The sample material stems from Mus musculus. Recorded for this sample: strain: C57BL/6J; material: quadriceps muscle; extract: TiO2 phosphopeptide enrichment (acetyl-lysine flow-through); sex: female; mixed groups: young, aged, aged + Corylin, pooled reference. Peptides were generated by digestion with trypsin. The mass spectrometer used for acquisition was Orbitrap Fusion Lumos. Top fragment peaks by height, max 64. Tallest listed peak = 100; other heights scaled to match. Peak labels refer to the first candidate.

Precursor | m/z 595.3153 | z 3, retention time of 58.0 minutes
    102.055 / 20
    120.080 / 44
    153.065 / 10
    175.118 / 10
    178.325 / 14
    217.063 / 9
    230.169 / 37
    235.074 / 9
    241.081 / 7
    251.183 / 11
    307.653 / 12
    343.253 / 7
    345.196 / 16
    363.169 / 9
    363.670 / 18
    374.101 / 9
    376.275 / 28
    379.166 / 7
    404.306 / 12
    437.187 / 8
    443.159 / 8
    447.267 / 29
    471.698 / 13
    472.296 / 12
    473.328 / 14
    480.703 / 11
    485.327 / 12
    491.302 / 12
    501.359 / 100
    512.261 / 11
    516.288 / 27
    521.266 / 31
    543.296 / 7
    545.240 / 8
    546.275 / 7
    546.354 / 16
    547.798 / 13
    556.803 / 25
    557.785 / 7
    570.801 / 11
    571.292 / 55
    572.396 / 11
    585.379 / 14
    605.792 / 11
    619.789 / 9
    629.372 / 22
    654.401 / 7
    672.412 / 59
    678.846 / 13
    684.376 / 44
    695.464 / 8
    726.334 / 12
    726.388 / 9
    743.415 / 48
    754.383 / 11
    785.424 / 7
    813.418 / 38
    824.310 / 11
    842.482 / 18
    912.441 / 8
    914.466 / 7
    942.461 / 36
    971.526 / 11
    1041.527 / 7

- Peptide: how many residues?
  It contains 13 residues.

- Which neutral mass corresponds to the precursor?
  Take the m/z, subtract 1.00728, multiply what remains by 3, and you get 1782.924 Da.

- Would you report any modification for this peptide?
  Affirmative: a TMT 6/10/11-plex tag on the N-terminus.

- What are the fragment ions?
  y1 +R 175.118, y4 +NNI 516.288, y5 +L 629.372, y6 +N 743.415, y7 +V 842.482, y8 +E 971.526, b1 +(+229.16)-D 345.196, b3 +PE 571.292, b4 +L 684.376, b5 +E 813.418, b6 +E 942.461, b7 +V 1041.527, y6-NH3 726.388, a3 543.296, a5 785.424, a6 914.466, E immonium 102.055, cleaved tag 230.169

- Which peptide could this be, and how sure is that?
  (+229.16)-DPELEEVNLNNIR (confidence 99%)

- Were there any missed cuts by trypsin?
  No site was missed.

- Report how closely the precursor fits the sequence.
  The computed m/z is 595.3178; the error is therefore -4.1 ppm.

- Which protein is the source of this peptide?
  Tropomodulin-1 (Tmod1, P49813), residues 194 to 206.